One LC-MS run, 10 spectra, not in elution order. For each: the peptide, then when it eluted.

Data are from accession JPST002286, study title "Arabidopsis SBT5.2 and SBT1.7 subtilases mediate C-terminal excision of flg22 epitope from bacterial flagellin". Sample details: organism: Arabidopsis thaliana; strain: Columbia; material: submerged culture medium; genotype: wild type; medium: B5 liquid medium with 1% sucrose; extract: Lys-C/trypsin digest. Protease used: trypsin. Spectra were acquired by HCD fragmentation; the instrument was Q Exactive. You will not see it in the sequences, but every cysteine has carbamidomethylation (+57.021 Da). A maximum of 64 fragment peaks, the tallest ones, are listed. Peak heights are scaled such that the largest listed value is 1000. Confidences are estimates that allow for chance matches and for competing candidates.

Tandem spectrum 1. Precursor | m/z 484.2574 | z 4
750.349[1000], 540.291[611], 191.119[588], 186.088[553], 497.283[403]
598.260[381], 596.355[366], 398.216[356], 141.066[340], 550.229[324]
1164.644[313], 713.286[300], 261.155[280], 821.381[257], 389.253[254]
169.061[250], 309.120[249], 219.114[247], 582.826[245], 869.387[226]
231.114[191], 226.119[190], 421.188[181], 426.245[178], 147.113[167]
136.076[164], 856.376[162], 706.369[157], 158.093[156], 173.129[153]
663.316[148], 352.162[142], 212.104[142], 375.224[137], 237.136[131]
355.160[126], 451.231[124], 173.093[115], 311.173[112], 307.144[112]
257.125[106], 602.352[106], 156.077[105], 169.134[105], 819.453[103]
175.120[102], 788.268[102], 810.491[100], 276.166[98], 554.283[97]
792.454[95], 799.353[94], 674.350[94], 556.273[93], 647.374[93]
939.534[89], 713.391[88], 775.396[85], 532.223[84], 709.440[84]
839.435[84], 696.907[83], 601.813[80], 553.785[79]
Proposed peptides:
1. ANANGDVKPQETLVVHNK: firm, 99%
Labelled peaks: 147.113 is y1, 158.093 is a2, 169.061 is b2-NH3, 186.088 is b2, 257.125 is b3, 261.155 is y2, 355.160 is PQE internal, 398.216 is y3, 497.283 is y4, 582.826 is y10(2+), 596.355 is y5, 709.440 is y6, 810.491 is y7, 839.435 is y15(2+), 939.534 is y8, 1164.644 is y10
RT (min): 19.8

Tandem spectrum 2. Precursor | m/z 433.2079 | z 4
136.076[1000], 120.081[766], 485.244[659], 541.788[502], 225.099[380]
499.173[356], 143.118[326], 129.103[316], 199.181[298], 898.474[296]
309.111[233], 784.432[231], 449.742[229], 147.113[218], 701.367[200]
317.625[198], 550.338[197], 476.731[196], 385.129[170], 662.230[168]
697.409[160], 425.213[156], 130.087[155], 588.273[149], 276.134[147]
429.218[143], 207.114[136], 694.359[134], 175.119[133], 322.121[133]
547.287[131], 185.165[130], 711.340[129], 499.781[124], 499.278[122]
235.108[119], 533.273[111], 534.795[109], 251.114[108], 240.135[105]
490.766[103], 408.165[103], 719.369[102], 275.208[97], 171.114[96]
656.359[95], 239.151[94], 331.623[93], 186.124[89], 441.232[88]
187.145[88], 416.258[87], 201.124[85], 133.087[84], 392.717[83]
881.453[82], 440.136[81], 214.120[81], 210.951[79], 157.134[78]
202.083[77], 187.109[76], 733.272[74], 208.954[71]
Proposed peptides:
1. SHCNYAVNSFFQKK: firm, 99%
Labelled peaks: 120.081 is immonium F, 129.103 is y1-H2O, 130.087 is y1-NH3, 136.076 is immonium Y, 143.118 is AV-CO internal, 147.113 is y1, 171.114 is AV internal, 186.124 is VN-CO internal, 202.083 is NS internal, 207.114 is YA-CO internal, 214.120 is VN internal, 225.099 is b2, 235.108 is YA internal, 275.208 is y2, 276.134 is FQ internal, 331.623 is b5(2+), 385.129 is b3, 392.717 is y6(2+), 408.165 is b7-NH3(2+), 441.232 is y7-NH3(2+), 449.742 is y7(2+), 490.766 is y8-NH3(2+), 499.173 is b4, 499.278 is y8(2+), 499.781 is y8(2+) M+1, 534.795 is y9(2+), 550.338 is y4, 662.230 is b5, 697.409 is y5, 733.272 is b6, 784.432 is y6, 881.453 is y7-NH3, 898.474 is y7
RT (min): 30.7

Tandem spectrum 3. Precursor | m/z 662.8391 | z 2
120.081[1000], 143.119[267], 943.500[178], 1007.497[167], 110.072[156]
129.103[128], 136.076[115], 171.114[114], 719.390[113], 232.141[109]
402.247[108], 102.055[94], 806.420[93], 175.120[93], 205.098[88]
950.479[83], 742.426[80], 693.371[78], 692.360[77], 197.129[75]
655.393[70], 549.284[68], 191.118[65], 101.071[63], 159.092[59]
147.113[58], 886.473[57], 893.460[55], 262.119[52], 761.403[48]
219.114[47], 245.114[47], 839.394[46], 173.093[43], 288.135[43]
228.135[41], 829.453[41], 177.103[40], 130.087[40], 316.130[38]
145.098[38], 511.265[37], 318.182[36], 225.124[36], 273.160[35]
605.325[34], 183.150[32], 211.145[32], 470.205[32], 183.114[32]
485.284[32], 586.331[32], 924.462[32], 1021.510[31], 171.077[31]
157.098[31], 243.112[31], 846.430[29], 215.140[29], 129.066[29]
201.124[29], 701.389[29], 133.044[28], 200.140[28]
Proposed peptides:
1. GLFGGSSGLM[Oxidation]GLGR: firm, 99%
Labelled peaks: 120.081 is immonium F, 143.119 is a2, 171.114 is b2, 175.120 is y1, 177.103 is FG-CO internal, 205.098 is FG internal, 228.135 is GLG internal, 232.141 is y2, 262.119 is FGG internal, 318.182 is b3, 402.247 is y4, 485.284 is y5-CH4SO, 549.284 is y5, 655.393 is y7-CH4SO, 719.390 is y7, 742.426 is y8-CH4SO, 806.420 is y8, 829.453 is y9-CH4SO, 886.473 is y10-CH4SO, 893.460 is y9, 943.500 is y11-CH4SO, 950.479 is y10, 1007.497 is y11
RT (min): 51.1

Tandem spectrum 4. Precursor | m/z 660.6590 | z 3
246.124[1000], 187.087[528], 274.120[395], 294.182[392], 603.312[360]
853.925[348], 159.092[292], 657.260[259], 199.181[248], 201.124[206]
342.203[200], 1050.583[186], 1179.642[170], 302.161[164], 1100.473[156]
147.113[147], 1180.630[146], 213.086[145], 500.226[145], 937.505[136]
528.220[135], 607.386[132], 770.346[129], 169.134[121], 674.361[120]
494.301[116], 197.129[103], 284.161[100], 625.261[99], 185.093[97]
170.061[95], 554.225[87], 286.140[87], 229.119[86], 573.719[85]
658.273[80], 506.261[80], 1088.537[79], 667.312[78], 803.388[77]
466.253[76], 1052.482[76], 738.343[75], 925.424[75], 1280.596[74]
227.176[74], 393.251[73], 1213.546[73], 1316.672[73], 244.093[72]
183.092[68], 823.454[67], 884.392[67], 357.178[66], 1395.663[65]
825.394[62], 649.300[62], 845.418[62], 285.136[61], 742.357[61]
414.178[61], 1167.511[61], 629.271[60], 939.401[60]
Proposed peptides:
1. SWGGEFHEINTDITVFK: good, 90%
Labelled peaks: 147.113 is y1, 159.092 is immonium W, 197.129 is y3(2+), 244.093 is GGE internal, 246.124 is a2, 274.120 is b2, 294.182 is y2, 357.178 is EIN internal, 393.251 is y3, 414.178 is EFH internal, 494.301 is y4, 607.386 is y5, 823.454 is y7, 845.418 is y15-NH3(2+), 853.925 is y15(2+), 937.505 is y8, 1050.583 is y9, 1179.642 is y10, 1316.672 is y11
RT (min): 62.2

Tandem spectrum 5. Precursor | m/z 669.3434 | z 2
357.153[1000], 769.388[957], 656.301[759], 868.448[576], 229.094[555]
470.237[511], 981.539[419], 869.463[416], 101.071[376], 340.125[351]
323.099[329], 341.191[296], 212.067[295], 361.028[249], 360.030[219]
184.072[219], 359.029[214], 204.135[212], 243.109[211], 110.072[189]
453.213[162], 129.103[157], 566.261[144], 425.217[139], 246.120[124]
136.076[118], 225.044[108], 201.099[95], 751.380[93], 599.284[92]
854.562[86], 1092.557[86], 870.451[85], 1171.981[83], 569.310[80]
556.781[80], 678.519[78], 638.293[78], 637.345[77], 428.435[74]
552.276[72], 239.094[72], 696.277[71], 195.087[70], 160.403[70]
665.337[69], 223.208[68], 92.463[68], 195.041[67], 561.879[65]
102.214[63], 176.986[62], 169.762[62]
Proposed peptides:
1. NNQLVLGEEHGK: firm, 99%
Labelled peaks: 101.071 is immonium Q, 110.072 is immonium H, 129.103 is y1-H2O, 195.087 is HG internal, 201.099 is a2, 204.135 is y2, 212.067 is b2-NH3, 229.094 is b2, 243.109 is NQ internal, 340.125 is b3-NH3, 341.191 is y3, 357.153 is b3, 453.213 is b4-NH3, 470.237 is b4, 552.276 is b5-NH3, 569.310 is b5, 599.284 is y5, 638.293 is y6-H2O, 656.301 is y6, 751.380 is y7-H2O, 769.388 is y7, 868.448 is b8, 981.539 is y9
RT (min): 19.7

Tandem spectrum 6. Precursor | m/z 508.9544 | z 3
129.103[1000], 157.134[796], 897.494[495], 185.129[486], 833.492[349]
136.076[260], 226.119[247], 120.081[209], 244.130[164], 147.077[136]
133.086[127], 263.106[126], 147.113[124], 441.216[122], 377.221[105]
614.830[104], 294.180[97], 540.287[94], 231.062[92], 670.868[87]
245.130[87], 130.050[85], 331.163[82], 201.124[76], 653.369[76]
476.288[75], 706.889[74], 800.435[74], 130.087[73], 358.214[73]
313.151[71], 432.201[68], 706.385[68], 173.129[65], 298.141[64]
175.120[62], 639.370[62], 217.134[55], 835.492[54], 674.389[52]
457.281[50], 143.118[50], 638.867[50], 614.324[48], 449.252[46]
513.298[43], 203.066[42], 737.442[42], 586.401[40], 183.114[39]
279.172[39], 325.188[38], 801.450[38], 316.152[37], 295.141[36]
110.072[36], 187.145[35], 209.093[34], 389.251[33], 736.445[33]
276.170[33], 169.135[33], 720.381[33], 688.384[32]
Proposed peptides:
1. LALSDKPFLVM[Oxidation]FK: firm, 99%
Labelled peaks: 120.081 is immonium F, 129.103 is y1-H2O, 130.087 is y1-NH3, 147.113 is y1, 157.134 is a2, 185.129 is b2, 276.170 is y2-H2O, 294.180 is y2, 298.141 is LSD-H2O internal, 313.151 is SDK-H2O internal, 316.152 is LSD internal, 331.163 is SDK internal, 358.214 is PFL internal, 377.221 is y3-CH4SO, 441.216 is y3, 449.252 is y7(2+), 457.281 is PFLV internal, 476.288 is y4-CH4SO, 513.298 is y8(2+), 540.287 is y4, 614.324 is y10(2+), 638.867 is y11-CH4SO(2+), 639.370 is y11-CH4SO(2+) M+1, 653.369 is y5, 670.868 is y11(2+), 674.389 is y12-CH4SO(2+), 706.385 is y12(2+), 706.889 is y12(2+) M+1, 800.435 is y6, 833.492 is y7-CH4SO, 897.494 is y7
RT (min): 57.4

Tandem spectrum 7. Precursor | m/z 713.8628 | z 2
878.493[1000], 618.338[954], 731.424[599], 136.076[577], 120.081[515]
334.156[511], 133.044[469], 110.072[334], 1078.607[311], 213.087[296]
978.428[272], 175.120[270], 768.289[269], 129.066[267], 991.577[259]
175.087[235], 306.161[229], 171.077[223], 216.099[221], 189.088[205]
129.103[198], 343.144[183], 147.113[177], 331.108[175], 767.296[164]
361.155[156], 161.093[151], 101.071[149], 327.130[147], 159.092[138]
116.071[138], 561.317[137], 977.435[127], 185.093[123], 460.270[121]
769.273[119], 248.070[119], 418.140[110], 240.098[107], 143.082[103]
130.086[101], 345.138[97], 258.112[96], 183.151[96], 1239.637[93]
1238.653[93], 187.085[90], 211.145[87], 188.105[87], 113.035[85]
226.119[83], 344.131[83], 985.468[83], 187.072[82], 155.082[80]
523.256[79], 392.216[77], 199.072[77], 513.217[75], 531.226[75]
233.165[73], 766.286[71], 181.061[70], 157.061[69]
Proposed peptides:
1. STCSLFLGTWVR: firm, 99%
Labelled peaks: 120.081 is immonium F, 133.044 is immonium C(cam), 159.092 is immonium W, 161.093 is a2, 171.077 is b2-H2O, 175.120 is y1, 189.088 is b2, 248.070 is CS internal, 331.108 is b3-H2O, 343.144 is CSL-H2O internal, 361.155 is CSL internal, 418.140 is b4-H2O, 460.270 is y3, 531.226 is b5-H2O, 561.317 is y4, 618.338 is y5, 731.424 is y6, 878.493 is y7, 991.577 is y8, 1078.607 is y9
RT (min): 64.3

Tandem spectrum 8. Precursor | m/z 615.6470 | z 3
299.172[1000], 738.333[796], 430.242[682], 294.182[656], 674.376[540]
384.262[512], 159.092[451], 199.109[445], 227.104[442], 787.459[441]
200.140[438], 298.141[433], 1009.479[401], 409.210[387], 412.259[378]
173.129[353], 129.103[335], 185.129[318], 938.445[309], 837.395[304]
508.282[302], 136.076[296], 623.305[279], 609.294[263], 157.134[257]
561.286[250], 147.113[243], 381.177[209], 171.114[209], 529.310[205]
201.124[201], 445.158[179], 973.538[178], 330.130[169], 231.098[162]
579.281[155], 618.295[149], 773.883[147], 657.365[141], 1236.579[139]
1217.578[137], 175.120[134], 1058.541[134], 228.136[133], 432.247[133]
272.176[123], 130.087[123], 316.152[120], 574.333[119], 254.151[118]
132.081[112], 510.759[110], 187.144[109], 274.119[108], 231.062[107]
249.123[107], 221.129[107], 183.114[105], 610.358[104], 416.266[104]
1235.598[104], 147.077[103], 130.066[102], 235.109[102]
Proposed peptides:
1. LANIPTPEATVDDVDFK: firm, 99%
Labelled peaks: 129.103 is y1-H2O, 130.087 is y1-NH3, 147.113 is y1, 157.134 is a2, 171.114 is PT-CO internal, 173.129 is TV-CO internal, 183.114 is TV-H2O internal, 185.129 is b2, 199.109 is PT internal, 200.140 is NI-CO internal, 201.124 is TV internal, 227.104 is PE internal, 228.136 is NI internal, 231.062 is DD internal, 294.182 is y2, 298.141 is PEA internal, 299.172 is b3, 316.152 is TVD internal, 330.130 is VDD internal, 384.262 is a4, 409.210 is y3, 412.259 is b4, 445.158 is DDVD internal, 508.282 is y4, 609.294 is y11-H2O(2+), 610.358 is b6, 618.295 is y11(2+), 623.305 is y5, 738.333 is y6, 773.883 is y14(2+), 837.395 is y7, 938.445 is y8, 1009.479 is y9, 1217.578 is y11-H2O
RT (min): 56.5

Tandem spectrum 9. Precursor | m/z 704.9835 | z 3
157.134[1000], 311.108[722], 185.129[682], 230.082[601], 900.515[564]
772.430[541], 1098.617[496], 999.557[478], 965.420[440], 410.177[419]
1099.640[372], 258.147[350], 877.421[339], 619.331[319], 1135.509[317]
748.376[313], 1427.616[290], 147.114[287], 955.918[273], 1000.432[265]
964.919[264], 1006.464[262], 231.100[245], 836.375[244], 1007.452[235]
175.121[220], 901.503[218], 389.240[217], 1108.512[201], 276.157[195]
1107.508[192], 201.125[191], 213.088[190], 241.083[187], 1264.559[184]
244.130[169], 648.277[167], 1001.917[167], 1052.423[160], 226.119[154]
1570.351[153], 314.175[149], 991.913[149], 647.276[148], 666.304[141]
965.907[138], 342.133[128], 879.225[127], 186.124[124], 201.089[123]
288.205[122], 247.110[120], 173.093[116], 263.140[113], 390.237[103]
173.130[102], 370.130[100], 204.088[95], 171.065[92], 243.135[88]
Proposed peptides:
1. LAEEDKYEEEEETELEK: firm, 99%
Labelled peaks: 147.114 is y1, 157.134 is a2, 185.129 is b2, 258.147 is y2-H2O, 276.157 is y2, 314.175 is b3, 389.240 is y3, 619.331 is y5, 748.376 is y6, 877.421 is y7, 955.918 is y15-H2O(2+), 964.919 is y15(2+), 965.420 is y15(2+) M+1, 991.913 is y16-NH3(2+), 1000.432 is y16(2+), 1006.464 is y8, 1135.509 is y9, 1264.559 is y10, 1427.616 is y11
RT (min): 35.7

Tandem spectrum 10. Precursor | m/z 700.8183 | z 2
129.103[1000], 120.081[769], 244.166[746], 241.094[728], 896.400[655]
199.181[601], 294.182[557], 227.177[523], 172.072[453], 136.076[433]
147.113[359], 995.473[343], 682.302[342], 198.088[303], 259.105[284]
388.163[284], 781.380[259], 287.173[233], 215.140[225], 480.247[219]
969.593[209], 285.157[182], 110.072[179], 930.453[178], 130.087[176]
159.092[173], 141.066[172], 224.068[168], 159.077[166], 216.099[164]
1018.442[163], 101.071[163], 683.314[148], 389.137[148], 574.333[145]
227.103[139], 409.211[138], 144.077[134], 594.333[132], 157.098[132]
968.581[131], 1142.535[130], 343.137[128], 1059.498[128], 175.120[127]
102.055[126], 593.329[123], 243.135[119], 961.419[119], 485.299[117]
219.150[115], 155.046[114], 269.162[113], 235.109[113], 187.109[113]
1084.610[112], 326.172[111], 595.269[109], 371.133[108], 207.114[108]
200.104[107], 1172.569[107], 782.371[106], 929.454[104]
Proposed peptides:
1. NGSFVDVSDADFK: firm, 99%
Labelled peaks: 120.081 is immonium F, 129.103 is y1-H2O, 130.087 is y1-NH3, 144.077 is a2, 147.113 is y1, 155.046 is b2-NH3, 172.072 is b2, 241.094 is b3-H2O, 259.105 is b3, 294.182 is y2, 388.163 is b4-H2O, 409.211 is y3, 480.247 is y4, 595.269 is y5, 682.302 is y6, 781.380 is y7, 896.400 is y8, 995.473 is y9, 1142.535 is y10
RT (min): 47.0